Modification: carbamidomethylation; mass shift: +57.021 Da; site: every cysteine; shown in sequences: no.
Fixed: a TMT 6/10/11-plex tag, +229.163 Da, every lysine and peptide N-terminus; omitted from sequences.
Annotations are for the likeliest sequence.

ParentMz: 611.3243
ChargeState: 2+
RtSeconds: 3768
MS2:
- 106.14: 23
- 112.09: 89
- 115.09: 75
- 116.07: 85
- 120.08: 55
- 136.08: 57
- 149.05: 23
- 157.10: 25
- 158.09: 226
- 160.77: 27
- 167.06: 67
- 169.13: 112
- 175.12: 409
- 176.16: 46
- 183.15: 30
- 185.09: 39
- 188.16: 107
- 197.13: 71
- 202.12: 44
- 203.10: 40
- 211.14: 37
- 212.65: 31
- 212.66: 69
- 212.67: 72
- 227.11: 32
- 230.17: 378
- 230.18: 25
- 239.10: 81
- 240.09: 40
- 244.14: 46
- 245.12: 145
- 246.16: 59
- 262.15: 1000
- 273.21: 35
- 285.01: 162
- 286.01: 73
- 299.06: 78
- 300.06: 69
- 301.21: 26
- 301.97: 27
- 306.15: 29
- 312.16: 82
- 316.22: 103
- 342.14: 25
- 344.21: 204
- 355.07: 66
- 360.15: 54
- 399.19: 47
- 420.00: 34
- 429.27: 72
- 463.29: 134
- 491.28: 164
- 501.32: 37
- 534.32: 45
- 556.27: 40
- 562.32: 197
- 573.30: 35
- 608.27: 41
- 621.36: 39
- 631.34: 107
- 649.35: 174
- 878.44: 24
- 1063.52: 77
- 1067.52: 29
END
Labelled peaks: 175.12 y1 +R | 262.15 y2 +S | 573.30 y5 +PVD | 878.44 y8 +FAS | 344.21 b1 +N | 491.28 b2 +F | 562.32 b3 +A | 649.35 b4 +S | 158.09 y1-17 | 244.14 y2-18 | 245.12 y2-17 | 360.15 y3-17 | 556.27 y5-17 | 631.34 b4-18 | 316.22 a1 | 463.29 a2 | 534.32 a3 | 621.36 a4 | 157.10 int SP-28 | 169.13 int PV-28 | 185.09 int SP | 197.13 int PV | 306.15 int FAS | 312.16 int PVD | 399.19 int SPVD | 112.09 immonium R-17 | 120.08 immonium F | 230.17 intact tag
Possible peptides:
* NFASPVDSR [99%]
Modifications: only the fixed ones
Molecular formula: C50[13C]4H85N14[15N]O17
Calculated mass: 1220.6352 Da
Error: -1.0 ppm
Bond coverage: 6 of 8
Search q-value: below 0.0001
From protein: C2H2 zinc finger protein (E(var)3-9, O16044)
Location: 180-188
Taxon: Drosophila melanogaster
Neutral mass: 1220.634 Da

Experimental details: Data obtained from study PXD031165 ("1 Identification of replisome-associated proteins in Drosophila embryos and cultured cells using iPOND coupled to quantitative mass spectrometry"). Sample origin: Drosophila melanogaster. The peptides result from digestion with trypsin. Method used for fragmentation: HCD.